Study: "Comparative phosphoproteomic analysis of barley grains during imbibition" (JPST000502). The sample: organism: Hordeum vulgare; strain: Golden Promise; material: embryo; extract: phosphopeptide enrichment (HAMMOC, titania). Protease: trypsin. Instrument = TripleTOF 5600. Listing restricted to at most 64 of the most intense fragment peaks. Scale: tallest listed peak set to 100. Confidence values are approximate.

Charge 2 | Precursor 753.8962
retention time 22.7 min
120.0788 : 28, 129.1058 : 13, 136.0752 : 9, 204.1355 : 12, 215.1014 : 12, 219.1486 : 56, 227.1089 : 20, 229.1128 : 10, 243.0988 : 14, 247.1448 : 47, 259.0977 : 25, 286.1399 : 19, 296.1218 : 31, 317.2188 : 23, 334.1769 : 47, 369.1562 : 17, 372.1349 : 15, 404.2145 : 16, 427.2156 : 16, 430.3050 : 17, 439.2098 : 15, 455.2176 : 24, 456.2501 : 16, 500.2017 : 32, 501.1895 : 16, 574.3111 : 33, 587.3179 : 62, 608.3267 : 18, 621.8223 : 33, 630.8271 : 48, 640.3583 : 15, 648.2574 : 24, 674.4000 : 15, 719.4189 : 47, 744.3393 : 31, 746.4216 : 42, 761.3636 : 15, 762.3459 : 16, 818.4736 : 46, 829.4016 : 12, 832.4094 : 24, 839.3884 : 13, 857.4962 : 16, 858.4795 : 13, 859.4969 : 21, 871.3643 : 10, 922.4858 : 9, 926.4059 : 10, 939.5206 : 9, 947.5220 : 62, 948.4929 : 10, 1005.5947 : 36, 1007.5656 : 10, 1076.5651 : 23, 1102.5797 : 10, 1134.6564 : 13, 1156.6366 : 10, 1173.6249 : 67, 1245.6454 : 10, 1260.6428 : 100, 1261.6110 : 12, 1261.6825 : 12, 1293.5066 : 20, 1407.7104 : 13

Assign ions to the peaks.
y2 +GK at 204.1355, y3 +L at 317.2188, y4 +I at 430.3050, y7 +SAM at 719.4189, y8 +V at 818.4736, y9 +E at 947.5220, y10 +E at 1076.5651, y11 +P at 1173.6249, y11 2+ at 587.3179, y12 +S at 1260.6428, y12 2+ at 630.8271, y13 +F at 1407.7104, b2 +VF at 247.1448, b3 +S at 334.1769, y12-H2O 2+ at 621.8223, a2 at 219.1486, internal PEEV at 455.2176, immonium F at 120.0788

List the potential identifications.
VFSPEEVSAMILGK, 0.99

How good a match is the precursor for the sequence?
From the calculated m/z, 753.8973, an error of -1.4 ppm follows.

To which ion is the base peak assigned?
m/z 1260.6428 represents y12, namely the last 12 residues (SPEEVSAMILGK), charge 1+.

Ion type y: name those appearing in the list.
y2, y3, y4, y7, y8, y9, y10, y11, y12 and y13.